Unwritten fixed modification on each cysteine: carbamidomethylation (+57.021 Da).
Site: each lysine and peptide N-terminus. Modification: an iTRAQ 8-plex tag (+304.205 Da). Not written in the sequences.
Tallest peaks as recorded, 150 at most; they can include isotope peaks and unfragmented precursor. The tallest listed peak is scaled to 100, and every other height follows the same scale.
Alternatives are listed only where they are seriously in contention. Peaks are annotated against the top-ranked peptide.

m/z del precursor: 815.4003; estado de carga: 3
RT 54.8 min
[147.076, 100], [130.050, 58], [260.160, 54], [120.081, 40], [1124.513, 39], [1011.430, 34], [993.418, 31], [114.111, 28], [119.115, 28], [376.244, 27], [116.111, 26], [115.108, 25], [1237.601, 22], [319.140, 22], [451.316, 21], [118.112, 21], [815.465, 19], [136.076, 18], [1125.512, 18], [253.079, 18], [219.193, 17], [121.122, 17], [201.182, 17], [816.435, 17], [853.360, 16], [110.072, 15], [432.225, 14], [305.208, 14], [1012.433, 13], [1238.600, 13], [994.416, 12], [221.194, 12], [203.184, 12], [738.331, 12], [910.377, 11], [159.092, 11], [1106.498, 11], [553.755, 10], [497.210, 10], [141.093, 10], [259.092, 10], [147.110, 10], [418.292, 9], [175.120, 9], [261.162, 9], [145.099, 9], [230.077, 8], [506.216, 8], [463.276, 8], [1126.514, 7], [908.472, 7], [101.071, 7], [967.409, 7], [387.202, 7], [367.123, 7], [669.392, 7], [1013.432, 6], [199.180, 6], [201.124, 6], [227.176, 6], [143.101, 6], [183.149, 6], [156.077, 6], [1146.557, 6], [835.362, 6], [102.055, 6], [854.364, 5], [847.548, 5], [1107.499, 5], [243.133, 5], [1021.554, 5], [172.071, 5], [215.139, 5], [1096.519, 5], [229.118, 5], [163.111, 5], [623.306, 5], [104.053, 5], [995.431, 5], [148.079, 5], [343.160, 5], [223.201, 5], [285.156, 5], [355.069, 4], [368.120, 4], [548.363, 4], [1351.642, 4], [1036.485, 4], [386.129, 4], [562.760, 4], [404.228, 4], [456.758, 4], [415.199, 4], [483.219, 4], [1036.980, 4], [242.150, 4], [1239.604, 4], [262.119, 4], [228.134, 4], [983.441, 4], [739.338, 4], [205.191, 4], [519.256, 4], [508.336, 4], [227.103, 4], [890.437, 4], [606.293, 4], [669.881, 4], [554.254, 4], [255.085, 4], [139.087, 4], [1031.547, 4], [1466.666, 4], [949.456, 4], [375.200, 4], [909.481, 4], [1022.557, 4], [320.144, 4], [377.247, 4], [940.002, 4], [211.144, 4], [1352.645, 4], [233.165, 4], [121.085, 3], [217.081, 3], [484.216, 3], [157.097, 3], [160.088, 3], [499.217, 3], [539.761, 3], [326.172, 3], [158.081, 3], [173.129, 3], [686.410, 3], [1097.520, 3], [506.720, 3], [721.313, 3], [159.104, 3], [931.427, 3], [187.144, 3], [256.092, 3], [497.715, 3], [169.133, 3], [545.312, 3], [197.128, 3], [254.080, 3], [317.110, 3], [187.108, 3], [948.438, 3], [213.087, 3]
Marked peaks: 147.076 is y1 | 130.050 is y1-NH3 | 260.160 is y2 | 1124.513 is b8 | 1011.430 is b7 | 993.418 is b7-H2O | 114.111 is reporter ion | 119.115 is reporter ion | 376.244 is b1 | 116.111 is reporter ion | 115.108 is reporter ion | 1237.601 is b9 | 319.140 is int. GNF | 118.112 is reporter ion | 1125.512 is b8 M+1 | 121.122 is reporter ion | 853.360 is b5 | 432.225 is int. LGNF | 305.208 is tag ion | 1012.433 is b7 M+1 | 1238.600 is b9 M+1 | 994.416 is b7-H2O M+1 | 738.331 is b4 | 910.377 is b6 | 1106.498 is b8-H2O | 261.162 is y2 M+1 | 230.077 is int. ND | 463.276 is b2 | 1126.514 is b8 M+2 | 101.071 is imm Q | 1013.432 is b7 M+2 | 199.180 is int. LI-CO | 201.124 is int. SL | 227.176 is int. LI | 835.362 is b5-H2O | 854.364 is b5 M+1 | 1107.499 is b8-H2O M+1 | 243.133 is y2-NH3 | 172.071 is int. GN | 215.139 is int. TL | 1096.519 is a8 | 623.306 is b3 | 148.079 is y1 M+1 | 343.160 is int. IND | 285.156 is int. LGN | 1351.642 is b10 | 242.150 is y2-H2O | 1239.604 is b9 M+2 | 262.119 is int. NF | 228.134 is int. IN | 739.338 is b4 M+1 | 1466.666 is b11 | 375.200 is int. NFI | 320.144 is int. GNF M+1 | 377.247 is b1 M+1 | 1352.645 is b10 M+1 | 173.129 is int. SL-CO | 1097.520 is a8 M+1 | 187.144 is int. TL-CO | 197.128 is int. TL-H2O
Match: ASCDDGTLINDSSLGNFIIQ - 99%
Elemental formula: C96[13C]7H166N27[15N]O38S
Calculated mass: 2443.1844 Da
Precursor error: -2.2 ppm
Intensity explained: 59%
Backbone bonds with an ion: 13 of 19
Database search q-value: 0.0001
Source protein: Leucine rich repeat only protein 3 (A0A2R3SJZ5)
Position in protein: 331-350
Neutral mass: 2443.179 Da

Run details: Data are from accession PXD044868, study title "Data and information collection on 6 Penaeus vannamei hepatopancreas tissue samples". The sample originates from Penaeus vannamei. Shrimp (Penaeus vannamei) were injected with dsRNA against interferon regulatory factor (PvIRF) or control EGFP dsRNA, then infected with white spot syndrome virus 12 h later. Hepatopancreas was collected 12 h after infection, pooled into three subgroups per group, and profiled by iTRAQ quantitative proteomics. Experimental condition: material: hepatopancreas; treatment: white spot syndrome virus infection; time: 12 h post infection. Proteins were proteolysed with trypsin. Run on Q Exactive HF.